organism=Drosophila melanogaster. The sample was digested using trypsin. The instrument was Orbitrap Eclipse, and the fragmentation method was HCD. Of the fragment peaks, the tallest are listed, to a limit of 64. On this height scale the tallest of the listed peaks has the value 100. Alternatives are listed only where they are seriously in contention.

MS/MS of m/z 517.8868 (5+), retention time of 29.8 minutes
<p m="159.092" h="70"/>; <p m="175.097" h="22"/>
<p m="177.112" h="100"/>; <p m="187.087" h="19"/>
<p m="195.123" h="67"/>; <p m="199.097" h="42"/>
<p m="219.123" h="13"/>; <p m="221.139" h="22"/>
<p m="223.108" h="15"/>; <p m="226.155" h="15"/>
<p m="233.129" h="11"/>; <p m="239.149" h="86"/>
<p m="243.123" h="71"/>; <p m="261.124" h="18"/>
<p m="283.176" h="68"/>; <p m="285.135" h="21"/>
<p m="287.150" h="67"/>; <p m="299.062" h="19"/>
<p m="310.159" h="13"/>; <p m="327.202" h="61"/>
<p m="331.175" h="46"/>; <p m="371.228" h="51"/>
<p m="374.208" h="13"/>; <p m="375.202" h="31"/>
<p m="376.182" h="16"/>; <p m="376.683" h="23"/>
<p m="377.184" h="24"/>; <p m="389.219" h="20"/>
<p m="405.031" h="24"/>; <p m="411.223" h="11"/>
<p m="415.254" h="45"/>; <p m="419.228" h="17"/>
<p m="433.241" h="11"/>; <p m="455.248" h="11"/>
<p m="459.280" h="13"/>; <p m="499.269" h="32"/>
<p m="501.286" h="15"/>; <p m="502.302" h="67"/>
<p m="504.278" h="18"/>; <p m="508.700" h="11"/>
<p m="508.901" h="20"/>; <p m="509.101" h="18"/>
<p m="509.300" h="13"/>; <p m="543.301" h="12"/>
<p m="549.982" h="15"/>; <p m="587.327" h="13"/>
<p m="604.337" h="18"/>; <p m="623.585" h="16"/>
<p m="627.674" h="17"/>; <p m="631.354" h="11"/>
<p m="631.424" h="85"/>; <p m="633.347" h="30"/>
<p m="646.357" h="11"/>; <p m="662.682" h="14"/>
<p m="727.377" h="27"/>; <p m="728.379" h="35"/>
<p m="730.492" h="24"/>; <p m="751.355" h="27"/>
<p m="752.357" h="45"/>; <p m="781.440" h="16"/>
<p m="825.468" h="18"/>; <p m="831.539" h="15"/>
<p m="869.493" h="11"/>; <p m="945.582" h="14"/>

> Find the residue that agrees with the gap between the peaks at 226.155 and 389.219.
The distance between the peaks is 163.064, which fits the residue mass of tyrosine (Y), 163.063.

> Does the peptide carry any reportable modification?
No, none to report.

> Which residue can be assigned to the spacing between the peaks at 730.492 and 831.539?
gap=101.047; residue=threonine (T); residue mass=101.048

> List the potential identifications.
KPYIWSYSRLNMTNTVLSKRK
Estimated confidence: 0.99
Other candidates: none found

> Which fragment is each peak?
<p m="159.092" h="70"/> Imm-W; <p m="175.097" h="22"/> unassigned
<p m="177.112" h="100"/> unassigned; <p m="187.087" h="19"/> unassigned
<p m="195.123" h="67"/> unassigned; <p m="199.097" h="42"/> unassigned
<p m="219.123" h="13"/> unassigned; <p m="221.139" h="22"/> unassigned
<p m="223.108" h="15"/> unassigned; <p m="226.155" h="15"/> b2
<p m="233.129" h="11"/> unassigned; <p m="239.149" h="86"/> unassigned
<p m="243.123" h="71"/> unassigned; <p m="261.124" h="18"/> unassigned
<p m="283.176" h="68"/> unassigned; <p m="285.135" h="21"/> unassigned
<p m="287.150" h="67"/> unassigned; <p m="299.062" h="19"/> unassigned
<p m="310.159" h="13"/> unassigned; <p m="327.202" h="61"/> unassigned
<p m="331.175" h="46"/> unassigned; <p m="371.228" h="51"/> unassigned
<p m="374.208" h="13"/> PYI internal; <p m="375.202" h="31"/> unassigned
<p m="376.182" h="16"/> unassigned; <p m="376.683" h="23"/> unassigned
<p m="377.184" h="24"/> unassigned; <p m="389.219" h="20"/> b3
<p m="405.031" h="24"/> unassigned; <p m="411.223" h="11"/> unassigned
<p m="415.254" h="45"/> unassigned; <p m="419.228" h="17"/> unassigned
<p m="433.241" h="11"/> unassigned; <p m="455.248" h="11"/> unassigned
<p m="459.280" h="13"/> unassigned; <p m="499.269" h="32"/> unassigned
<p m="501.286" h="15"/> unassigned; <p m="502.302" h="67"/> b4
<p m="504.278" h="18"/> unassigned; <p m="508.700" h="11"/> unassigned
<p m="508.901" h="20"/> unassigned; <p m="509.101" h="18"/> unassigned
<p m="509.300" h="13"/> unassigned; <p m="543.301" h="12"/> unassigned
<p m="549.982" h="15"/> y14^3+; <p m="587.327" h="13"/> unassigned
<p m="604.337" h="18"/> y15^3+; <p m="623.585" h="16"/> unassigned
<p m="627.674" h="17"/> unassigned; <p m="631.354" h="11"/> unassigned
<p m="631.424" h="85"/> y5; <p m="633.347" h="30"/> y16^3+
<p m="646.357" h="11"/> y11^2+; <p m="662.682" h="14"/> unassigned
<p m="727.377" h="27"/> unassigned; <p m="728.379" h="35"/> unassigned
<p m="730.492" h="24"/> y6; <p m="751.355" h="27"/> unassigned
<p m="752.357" h="45"/> unassigned; <p m="781.440" h="16"/> unassigned
<p m="825.468" h="18"/> unassigned; <p m="831.539" h="15"/> y7
<p m="869.493" h="11"/> unassigned; <p m="945.582" h="14"/> y8

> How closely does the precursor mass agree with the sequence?
The calculated value is m/z 517.8862, and the resulting error is +1.1 ppm.

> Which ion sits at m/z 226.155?
The signal at m/z 226.155 is annotated b2: the first 2 residues (KP), charge 1+.